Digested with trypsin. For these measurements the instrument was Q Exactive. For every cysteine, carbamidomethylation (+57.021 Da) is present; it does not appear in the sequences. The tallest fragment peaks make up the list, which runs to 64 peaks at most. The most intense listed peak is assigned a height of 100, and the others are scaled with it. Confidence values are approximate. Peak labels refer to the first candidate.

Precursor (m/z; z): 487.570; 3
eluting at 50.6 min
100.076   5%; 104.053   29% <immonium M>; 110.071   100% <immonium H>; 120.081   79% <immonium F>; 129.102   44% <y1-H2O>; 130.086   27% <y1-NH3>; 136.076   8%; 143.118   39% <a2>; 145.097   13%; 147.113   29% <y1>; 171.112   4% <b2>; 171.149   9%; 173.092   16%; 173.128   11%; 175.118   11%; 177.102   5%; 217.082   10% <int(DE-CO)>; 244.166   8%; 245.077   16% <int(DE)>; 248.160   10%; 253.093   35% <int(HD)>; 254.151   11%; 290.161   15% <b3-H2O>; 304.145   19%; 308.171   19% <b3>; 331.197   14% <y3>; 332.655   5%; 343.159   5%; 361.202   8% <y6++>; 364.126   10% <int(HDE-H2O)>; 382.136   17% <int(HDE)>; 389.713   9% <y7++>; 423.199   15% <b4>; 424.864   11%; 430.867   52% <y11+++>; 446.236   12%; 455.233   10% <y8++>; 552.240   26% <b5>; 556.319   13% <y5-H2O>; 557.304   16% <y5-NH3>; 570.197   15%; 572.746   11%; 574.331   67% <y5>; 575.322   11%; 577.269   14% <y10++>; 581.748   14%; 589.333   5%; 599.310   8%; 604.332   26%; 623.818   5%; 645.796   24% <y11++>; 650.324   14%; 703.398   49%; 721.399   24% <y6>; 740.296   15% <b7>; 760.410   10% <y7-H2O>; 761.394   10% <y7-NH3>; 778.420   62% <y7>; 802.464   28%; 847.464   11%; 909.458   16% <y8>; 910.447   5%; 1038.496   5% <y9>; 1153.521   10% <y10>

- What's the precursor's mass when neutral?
  1459.688 Da, obtained as 3 × (m/z − 1.00728).

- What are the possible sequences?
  {"GLHDEMGFSRPSK": "very strong"}